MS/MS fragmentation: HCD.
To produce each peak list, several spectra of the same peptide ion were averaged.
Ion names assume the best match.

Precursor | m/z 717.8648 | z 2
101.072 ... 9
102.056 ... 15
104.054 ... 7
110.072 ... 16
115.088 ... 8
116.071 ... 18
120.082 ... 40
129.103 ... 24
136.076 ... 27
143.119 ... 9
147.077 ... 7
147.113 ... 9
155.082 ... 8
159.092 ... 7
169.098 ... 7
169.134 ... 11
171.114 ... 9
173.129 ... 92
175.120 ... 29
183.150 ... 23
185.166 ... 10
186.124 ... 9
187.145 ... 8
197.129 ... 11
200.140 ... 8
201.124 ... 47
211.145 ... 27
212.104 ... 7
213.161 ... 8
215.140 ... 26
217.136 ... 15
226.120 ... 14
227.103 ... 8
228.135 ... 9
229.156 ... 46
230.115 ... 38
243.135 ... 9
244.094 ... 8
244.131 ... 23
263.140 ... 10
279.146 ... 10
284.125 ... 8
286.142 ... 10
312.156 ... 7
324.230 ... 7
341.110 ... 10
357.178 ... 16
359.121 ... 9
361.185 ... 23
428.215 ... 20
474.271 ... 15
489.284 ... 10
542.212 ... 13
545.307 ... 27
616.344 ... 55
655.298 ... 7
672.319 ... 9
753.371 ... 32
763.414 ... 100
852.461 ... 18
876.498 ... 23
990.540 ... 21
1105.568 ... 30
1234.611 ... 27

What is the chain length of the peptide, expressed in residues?
Peptide length = 13 residues.

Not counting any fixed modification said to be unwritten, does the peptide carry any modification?
Negative.

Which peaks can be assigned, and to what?
175.120: y1 +R, 361.185: y3 +GE, 474.271: y4 +L, 545.307: y5 +A, 616.344: y6 +A, 763.414: y7 +F, 876.498: y8 +L, 990.540: y9 +N, 1105.568: y10 +D, 1234.611: y11 +E, 201.124: b2 +SL, 672.319: b6, 312.156: b3-H2O, 542.212: b5-NH3, 655.298: b6-NH3, 173.129: a2, 143.119: int(LG-CO), 171.114: int(LG), 200.140: int(NL-CO), 215.140: int(LE-CO), 228.135: int(NL), 243.135: int(LE), 341.110: int(EDN-H2O), 359.121: int(EDN), 102.056: imm E, 120.082: imm F

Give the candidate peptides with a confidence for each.
SLEDNLFAALGER [almost certain]

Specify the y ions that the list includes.
y1, y3, y4, y5, y6, y7, y8, y9, y10 and y11.

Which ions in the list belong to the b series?
b2 and b6.